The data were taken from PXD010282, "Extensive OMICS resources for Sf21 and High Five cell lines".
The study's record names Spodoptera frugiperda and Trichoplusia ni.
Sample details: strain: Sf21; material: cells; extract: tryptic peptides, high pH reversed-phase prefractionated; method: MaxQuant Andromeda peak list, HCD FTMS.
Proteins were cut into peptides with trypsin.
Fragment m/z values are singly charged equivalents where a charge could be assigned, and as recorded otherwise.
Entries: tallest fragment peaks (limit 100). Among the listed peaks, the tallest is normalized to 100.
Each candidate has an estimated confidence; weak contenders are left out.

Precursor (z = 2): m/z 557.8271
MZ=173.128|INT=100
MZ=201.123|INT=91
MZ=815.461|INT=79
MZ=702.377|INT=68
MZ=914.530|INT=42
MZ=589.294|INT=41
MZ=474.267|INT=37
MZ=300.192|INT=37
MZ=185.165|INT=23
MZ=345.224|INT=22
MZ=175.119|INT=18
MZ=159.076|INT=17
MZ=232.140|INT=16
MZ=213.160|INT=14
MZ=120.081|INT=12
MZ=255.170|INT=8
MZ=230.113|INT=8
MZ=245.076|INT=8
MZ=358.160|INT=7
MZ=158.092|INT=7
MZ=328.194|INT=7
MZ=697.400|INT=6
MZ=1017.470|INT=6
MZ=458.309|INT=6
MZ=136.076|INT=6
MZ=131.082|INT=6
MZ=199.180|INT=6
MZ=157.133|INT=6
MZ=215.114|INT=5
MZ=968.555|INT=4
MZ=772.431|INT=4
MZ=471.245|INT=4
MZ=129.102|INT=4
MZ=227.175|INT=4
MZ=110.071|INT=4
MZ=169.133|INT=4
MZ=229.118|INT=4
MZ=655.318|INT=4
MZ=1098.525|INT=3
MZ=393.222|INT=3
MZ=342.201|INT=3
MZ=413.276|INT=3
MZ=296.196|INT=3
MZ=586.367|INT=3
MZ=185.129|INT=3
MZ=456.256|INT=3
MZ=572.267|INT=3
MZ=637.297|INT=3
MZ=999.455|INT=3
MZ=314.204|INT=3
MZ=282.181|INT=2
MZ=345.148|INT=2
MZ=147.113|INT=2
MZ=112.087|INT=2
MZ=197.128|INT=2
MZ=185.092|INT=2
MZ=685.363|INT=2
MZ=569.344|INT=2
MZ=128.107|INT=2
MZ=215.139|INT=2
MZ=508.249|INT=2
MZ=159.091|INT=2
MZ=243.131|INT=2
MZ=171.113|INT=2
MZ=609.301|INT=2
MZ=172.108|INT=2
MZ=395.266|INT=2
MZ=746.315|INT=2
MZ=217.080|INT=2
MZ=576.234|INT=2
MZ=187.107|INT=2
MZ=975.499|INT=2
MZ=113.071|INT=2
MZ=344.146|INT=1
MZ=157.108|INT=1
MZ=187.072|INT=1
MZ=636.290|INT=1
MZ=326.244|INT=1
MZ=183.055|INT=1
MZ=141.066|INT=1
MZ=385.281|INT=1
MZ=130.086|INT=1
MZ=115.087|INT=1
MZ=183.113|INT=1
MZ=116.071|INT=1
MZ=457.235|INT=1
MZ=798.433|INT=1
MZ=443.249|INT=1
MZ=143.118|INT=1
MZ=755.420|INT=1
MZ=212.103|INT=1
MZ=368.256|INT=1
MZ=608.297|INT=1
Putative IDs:
- SLVLIDELGR (confidence 0.50)
- SLVLLDELGR (confidence 0.50)
Precursor neutral mass: 1113.640 Da
Annotated peaks, taking the likeliest candidate:
imm R-NH3 112.087
internal LG-CO 143.118
y1-H2O+ 157.108
y1-NH3+ 158.092
internal LG 171.113
a2+ 173.128
y1+ 175.119
b2-H2O+ 183.113
internal LV-CO 185.165
internal LI-CO 199.180
b2+ 201.123
internal LV 213.160
y2-NH3+ 215.114
internal EL-CO 215.139
internal DE-CO 217.080
internal LI 227.175
internal ID 229.118
y2+ 232.140
internal EL 243.131
internal DE 245.076
b3-H2O+ 282.181
b3+ 300.192
internal LVL 326.244
y3-NH3+ 328.194
internal LID 342.201
y3+ 345.224
internal IDE 358.160
a4+ 385.281
b4-H2O+ 395.266
b4+ 413.276
y4-H2O+ 456.256
internal LIDE 471.245
y4+ 474.267
y5-NH3+ 572.267
y5+ 589.294
y6+ 702.377
y7-NH3+ 798.433
y7+ 815.461
y8+ 914.530